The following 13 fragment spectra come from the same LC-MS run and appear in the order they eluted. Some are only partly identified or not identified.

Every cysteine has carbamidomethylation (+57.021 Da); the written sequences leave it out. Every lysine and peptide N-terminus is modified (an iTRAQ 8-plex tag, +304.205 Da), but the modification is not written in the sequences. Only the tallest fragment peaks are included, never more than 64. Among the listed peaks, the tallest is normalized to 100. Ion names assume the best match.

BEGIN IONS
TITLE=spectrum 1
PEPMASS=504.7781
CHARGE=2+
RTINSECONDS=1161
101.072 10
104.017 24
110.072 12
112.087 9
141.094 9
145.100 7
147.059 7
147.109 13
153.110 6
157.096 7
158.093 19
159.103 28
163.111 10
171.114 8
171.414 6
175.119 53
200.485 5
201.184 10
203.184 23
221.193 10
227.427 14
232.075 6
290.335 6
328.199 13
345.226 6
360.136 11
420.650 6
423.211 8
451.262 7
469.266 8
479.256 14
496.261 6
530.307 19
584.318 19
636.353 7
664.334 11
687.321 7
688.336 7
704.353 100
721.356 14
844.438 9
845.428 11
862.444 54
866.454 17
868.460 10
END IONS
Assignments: nothing assigned
Proposed peptide: no confident match

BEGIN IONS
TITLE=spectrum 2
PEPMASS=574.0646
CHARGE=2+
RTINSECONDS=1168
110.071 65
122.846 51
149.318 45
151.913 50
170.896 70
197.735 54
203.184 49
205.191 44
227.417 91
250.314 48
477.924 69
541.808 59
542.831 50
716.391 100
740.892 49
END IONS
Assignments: nothing assigned
Proposed peptide: unknown

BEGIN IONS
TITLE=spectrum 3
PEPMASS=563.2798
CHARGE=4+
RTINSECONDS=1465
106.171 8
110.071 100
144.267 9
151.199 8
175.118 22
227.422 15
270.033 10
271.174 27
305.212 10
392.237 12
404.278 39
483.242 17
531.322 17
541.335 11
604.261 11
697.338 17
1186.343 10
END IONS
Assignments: {"y1": 175.12, "y4": 483.24, "y6": 697.34, "b1": 404.28, "b2": 541.34, "b2(2+)": 271.17, "b4(2+)": 392.24, "imm H": 110.07, "tag ion": 305.21}
Proposed peptide: VHLENM(+15.99)GSHDIVDGNHR [probable]
Intensity explained: 74%; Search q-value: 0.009; Stretches of unproven order: L3-E4, N5-I11, V12-D13, G14-H16

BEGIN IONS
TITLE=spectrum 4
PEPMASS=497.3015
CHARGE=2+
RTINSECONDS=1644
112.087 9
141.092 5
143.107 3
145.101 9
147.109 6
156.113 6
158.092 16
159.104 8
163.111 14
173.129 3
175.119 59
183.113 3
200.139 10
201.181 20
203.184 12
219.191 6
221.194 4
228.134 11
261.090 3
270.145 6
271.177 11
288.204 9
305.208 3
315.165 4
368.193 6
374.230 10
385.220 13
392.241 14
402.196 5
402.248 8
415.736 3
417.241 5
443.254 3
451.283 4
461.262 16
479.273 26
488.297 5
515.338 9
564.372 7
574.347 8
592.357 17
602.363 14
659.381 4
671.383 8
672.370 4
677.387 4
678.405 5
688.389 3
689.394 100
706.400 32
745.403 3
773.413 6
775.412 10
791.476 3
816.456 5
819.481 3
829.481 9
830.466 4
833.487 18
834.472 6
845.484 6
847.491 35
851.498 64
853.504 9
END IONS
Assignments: nothing assigned
Proposed peptide: not identified

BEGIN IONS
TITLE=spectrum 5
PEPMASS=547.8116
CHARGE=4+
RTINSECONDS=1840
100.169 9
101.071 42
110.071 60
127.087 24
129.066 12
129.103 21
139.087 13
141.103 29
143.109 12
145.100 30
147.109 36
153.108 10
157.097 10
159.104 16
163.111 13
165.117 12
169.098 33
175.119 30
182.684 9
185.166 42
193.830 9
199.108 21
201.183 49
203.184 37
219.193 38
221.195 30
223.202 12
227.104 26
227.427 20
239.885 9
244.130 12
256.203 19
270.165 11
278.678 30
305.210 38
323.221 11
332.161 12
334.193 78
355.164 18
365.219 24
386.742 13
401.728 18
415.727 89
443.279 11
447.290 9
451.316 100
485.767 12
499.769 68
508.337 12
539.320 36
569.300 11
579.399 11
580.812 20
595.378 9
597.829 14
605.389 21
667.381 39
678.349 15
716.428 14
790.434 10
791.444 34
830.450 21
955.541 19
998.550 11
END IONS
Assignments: nothing assigned
Proposed peptide: unassigned

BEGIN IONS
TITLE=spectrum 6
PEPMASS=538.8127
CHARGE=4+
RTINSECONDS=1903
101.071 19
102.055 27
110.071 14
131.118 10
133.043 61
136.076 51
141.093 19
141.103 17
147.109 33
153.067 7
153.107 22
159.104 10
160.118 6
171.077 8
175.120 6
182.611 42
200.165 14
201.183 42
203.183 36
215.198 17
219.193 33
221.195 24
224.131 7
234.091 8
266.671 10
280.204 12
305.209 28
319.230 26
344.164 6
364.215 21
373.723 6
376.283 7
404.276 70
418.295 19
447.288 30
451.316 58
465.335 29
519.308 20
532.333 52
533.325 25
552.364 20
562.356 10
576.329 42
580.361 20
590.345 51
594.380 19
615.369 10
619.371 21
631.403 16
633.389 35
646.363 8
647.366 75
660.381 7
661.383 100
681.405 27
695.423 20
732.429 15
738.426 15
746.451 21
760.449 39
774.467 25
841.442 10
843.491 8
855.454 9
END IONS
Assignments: {"y1": 451.32, "y2": 580.36, "y8(2+)": 746.45, "b1": 418.30, "b2": 533.33, "b3": 590.35, "b4": 661.38, "y3-H2O": 619.37, "a3": 562.36, "a4": 633.39, "int TKP": 631.40, "imm E": 102.06, "imm H": 110.07}
Proposed peptide: LDGASHTKPGEK [uncertain]

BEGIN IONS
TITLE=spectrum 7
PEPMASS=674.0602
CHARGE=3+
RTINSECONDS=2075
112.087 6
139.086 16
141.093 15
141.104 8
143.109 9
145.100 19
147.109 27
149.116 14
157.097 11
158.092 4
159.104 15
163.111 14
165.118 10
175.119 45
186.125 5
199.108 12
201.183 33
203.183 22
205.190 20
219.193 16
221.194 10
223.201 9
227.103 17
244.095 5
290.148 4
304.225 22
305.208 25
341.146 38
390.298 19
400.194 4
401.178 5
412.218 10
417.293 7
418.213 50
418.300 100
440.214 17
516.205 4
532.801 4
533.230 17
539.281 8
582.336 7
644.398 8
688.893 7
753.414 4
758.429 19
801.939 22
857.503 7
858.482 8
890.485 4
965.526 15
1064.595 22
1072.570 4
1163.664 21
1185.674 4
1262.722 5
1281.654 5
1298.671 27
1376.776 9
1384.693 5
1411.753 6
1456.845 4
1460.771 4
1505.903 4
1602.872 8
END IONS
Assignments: nothing assigned
Proposed peptide: unknown

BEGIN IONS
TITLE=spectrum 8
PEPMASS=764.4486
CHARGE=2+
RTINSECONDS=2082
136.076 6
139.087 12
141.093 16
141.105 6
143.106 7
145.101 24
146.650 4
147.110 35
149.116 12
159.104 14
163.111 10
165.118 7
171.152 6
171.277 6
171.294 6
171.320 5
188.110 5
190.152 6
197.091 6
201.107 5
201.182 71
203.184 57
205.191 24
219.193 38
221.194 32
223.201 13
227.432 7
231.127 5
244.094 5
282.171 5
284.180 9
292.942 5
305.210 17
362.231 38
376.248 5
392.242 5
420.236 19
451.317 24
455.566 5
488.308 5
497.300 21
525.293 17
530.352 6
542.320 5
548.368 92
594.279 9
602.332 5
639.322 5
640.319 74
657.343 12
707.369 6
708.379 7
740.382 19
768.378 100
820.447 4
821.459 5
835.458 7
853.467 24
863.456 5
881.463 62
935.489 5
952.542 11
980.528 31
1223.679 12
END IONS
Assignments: {"y1": 451.32, "y2": 548.37, "b1": 362.23, "b2": 525.29, "b3": 640.32, "b4": 768.38, "b5": 881.46, "b6": 980.53, "b5-H2O": 863.46, "a2": 497.30, "a4": 740.38, "a5": 853.47, "imm Y": 136.08, "tag ion": 305.21}
Proposed peptide: GYDQIVPK [probable]
Intensity explained: 47%; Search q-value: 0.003; Stretches of unproven order: none

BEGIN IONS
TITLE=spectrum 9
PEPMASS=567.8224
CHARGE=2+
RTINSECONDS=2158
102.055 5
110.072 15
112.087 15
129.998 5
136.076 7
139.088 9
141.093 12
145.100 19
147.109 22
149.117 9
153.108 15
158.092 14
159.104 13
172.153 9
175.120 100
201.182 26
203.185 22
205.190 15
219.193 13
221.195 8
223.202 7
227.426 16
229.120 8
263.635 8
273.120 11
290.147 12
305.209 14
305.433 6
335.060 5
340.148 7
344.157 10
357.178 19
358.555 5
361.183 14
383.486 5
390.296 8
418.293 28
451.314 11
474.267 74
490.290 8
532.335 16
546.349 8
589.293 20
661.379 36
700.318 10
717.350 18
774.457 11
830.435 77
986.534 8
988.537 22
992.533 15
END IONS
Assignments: {"y1": 175.12, "y2": 290.15, "y3": 361.18, "y4": 474.27, "y5": 589.29, "y6": 717.35, "b1": 418.29, "b2": 546.35, "b3": 661.38, "b4": 774.46, "y1-NH3": 158.09, "y2-NH3": 273.12, "y3-NH3": 344.16, "y4-NH3(2+)": 229.12, "y6-NH3": 700.32, "a1": 390.30, "int QDL": 357.18, "imm R-NH3": 112.09}
Proposed peptide: LQDLADR [probable]
Intensity explained: 48%; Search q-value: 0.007; Stretches of unproven order: none

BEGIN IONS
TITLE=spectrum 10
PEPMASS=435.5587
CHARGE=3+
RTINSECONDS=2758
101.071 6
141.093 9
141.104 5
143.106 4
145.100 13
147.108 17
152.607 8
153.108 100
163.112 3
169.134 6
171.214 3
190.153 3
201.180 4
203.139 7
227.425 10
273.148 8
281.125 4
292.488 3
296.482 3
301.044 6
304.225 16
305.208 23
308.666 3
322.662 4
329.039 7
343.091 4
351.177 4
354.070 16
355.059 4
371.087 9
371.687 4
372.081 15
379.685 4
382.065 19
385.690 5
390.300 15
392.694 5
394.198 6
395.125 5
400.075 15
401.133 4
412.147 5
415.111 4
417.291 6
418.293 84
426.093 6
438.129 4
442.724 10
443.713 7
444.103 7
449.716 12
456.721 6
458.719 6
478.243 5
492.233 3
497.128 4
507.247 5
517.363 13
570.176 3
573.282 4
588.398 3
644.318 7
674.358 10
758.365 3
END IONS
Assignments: nothing assigned
Proposed peptide: no reliable match

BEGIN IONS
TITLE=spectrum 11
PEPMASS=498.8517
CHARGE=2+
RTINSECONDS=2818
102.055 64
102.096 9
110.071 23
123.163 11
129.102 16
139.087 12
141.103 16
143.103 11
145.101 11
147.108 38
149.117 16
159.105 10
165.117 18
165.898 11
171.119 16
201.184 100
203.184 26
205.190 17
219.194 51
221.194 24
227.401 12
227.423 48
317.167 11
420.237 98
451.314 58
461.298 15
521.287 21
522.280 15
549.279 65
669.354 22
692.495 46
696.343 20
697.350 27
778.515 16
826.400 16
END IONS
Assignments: nothing assigned
Proposed peptide: unknown

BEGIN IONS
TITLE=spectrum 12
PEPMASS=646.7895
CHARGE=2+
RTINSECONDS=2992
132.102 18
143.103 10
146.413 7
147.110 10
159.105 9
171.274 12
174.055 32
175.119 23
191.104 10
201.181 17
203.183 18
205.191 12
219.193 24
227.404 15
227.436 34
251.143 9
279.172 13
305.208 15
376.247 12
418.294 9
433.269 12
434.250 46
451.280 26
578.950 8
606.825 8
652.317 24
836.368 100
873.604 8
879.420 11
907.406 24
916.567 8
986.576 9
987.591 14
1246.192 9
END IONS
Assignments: nothing assigned
Proposed peptide: unknown

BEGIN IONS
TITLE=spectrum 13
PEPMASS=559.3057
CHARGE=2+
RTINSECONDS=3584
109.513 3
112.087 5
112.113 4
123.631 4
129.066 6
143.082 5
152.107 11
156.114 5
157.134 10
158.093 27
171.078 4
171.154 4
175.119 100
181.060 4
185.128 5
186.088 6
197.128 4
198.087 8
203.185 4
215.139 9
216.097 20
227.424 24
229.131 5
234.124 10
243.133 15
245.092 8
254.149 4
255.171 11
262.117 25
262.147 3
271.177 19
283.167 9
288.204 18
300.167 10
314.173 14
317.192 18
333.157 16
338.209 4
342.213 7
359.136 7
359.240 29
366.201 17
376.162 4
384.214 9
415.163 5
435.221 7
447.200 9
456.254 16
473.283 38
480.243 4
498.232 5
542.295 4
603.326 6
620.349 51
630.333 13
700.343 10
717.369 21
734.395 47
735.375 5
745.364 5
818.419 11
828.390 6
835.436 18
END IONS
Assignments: nothing assigned
Proposed peptide: no reliable match

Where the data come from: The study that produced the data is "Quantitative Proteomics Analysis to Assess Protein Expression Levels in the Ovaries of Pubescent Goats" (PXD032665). The sample was obtained from Capra hircus. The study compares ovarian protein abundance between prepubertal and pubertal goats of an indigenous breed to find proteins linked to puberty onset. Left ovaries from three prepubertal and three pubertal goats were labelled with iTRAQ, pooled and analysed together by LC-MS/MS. Cleavage enzyme: trypsin. Instrument = Q Exactive HF.